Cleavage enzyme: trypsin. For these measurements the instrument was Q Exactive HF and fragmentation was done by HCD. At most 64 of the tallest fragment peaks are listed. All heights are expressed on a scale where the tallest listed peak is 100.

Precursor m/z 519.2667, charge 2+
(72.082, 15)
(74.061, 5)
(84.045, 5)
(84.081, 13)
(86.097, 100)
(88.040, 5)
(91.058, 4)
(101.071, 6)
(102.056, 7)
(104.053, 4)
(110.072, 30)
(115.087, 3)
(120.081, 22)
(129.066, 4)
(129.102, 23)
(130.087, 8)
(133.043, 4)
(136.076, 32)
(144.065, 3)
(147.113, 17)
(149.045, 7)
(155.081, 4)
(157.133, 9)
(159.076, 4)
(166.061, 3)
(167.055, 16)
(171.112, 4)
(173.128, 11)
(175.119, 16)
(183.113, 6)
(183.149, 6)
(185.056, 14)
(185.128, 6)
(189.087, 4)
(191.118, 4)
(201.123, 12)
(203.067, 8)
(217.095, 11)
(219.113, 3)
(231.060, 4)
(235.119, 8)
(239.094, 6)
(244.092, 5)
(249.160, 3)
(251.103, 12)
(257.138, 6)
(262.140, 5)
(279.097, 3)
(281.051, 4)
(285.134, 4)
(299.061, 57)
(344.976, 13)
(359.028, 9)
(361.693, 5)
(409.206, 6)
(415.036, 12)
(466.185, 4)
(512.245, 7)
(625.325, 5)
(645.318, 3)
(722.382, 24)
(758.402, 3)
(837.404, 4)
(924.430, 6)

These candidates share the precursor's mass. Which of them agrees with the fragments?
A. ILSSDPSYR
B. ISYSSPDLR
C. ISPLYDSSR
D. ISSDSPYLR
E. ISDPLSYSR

ISDPLSYSR, candidate E.

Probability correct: 99%
Fragment assignments: 86.097 (imm L/I), 88.040 (imm D), 136.076 (imm Y), 173.128 (a2), 175.119 (y1), 183.113 (b2-H2O), 201.123 (b2), 361.693 (y6++), 512.245 (y4), 625.325 (y5), 722.382 (y6), 837.404 (y7), 924.430 (y8)